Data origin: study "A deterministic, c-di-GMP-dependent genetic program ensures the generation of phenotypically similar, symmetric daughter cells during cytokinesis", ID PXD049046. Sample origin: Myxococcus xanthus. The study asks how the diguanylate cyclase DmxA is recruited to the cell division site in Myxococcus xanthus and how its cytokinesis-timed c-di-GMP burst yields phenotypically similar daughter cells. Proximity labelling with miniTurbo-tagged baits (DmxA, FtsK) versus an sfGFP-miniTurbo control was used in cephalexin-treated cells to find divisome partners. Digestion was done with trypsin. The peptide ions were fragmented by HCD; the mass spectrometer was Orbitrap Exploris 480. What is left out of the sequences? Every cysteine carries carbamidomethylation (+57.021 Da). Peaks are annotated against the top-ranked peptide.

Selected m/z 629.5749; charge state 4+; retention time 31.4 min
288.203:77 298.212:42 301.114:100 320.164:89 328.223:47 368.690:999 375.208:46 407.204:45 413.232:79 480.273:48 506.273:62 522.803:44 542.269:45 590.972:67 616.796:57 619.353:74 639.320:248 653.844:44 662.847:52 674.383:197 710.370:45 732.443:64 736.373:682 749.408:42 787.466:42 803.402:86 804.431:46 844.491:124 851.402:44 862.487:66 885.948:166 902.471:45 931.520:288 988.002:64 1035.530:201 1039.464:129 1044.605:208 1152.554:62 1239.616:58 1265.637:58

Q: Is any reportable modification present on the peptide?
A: No modification to report.

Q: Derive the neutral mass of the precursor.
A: The expression (m/z − 1.00728) × 4 evaluates to 2514.270 Da.

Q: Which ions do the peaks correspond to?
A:
- y4+, 542.269
- y5+, 639.320
- y5++, 320.164
- y6+, 736.373
- y6++, 368.690
- y7+, 851.402
- y9+, 1039.464
- y10+, 1152.554
- y11+, 1265.637
- y16++, 885.948
- y16+++, 590.972
- y18++, 988.002
- b3+, 298.212
- internal-DQG, 301.114
- internal-PTAH, 407.204
- internal-PTAHV, 506.273
- internal-PTAHVL, 619.353

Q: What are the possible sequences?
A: AILDQGFPTAHVLLGMDPPEHTR (confidence 99%)
Likely co-fragmented peptide: TLLSGLGITDLR, charge 2, m/z 629.87; its peaks: y2+ 288.203, b3+ 328.223, y6+ 674.383, y7+ 787.466, y8+ 844.491, y9+ 931.520, y10+ 1044.605